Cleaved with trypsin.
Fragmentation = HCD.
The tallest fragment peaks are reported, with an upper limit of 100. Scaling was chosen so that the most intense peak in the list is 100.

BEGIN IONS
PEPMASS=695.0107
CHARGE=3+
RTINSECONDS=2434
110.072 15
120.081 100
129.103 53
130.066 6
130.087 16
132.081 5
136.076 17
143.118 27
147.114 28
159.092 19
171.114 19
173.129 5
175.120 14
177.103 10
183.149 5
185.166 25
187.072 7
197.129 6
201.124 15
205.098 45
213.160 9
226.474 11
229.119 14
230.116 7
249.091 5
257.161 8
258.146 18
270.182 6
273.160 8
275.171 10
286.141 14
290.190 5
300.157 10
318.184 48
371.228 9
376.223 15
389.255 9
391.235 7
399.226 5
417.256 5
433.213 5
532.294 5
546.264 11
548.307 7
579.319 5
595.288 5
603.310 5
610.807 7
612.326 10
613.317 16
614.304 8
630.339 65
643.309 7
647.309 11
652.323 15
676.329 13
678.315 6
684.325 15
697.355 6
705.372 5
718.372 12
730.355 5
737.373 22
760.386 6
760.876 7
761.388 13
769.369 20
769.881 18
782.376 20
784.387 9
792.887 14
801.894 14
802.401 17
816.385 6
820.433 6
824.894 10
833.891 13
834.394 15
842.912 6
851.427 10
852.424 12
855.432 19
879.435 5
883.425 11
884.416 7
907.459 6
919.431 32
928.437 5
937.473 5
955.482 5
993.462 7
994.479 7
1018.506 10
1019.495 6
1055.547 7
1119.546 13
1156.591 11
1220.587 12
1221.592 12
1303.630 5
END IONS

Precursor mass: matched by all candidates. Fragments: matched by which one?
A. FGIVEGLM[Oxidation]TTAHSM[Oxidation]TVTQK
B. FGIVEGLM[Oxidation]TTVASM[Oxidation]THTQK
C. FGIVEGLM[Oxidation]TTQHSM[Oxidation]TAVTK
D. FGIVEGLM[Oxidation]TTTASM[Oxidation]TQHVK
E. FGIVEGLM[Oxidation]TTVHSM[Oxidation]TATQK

Final answer: E, FGIVEGLM[Oxidation]TTVHSM[Oxidation]TATQK.

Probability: 99%
Fragment annotation: [(120.081, "imm. F"), (129.103, "y1-18"), (318.184, "b3"), (205.098, "b2"), (919.431, "y8"), (147.114, "y1"), (737.373, "y14-64^2+"), (782.376, "y7"), (769.369, "y14^2+"), (855.432, "y8-64"), (258.146, "y2-17"), (802.401, "y15-64^2+ M+1"), (130.087, "y1-17"), (834.394, "y15^2+ M+1"), (652.323, "y12-64^2+"), (684.325, "y12^2+"), (376.223, "y3"), (110.072, "imm. H"), (286.141, "internal VEG"), (801.894, "y15-64^2+"), (1119.546, "y10"), (833.891, "y15^2+"), (1221.592, "y11 M+1"), (718.372, "y7-64"), (1220.587, "y11"), (883.425, "y16^2+"), (851.427, "y16-64^2+"), (1018.506, "y9"), (177.103, "a2"), (300.157, "internal EGL"), (824.894, "y15-18^2+"), (275.171, "y2"), (389.255, "a4"), (257.161, "y2-18"), (610.807, "y11^2+"), (1055.547, "y10-64"), (548.307, "y5"), (678.315, "y6-17"), (270.182, "internal GIV"), (1303.630, "y12-64"), (417.256, "b4"), (399.226, "internal GIVE"), (603.310, "b6"), (290.190, "a3")]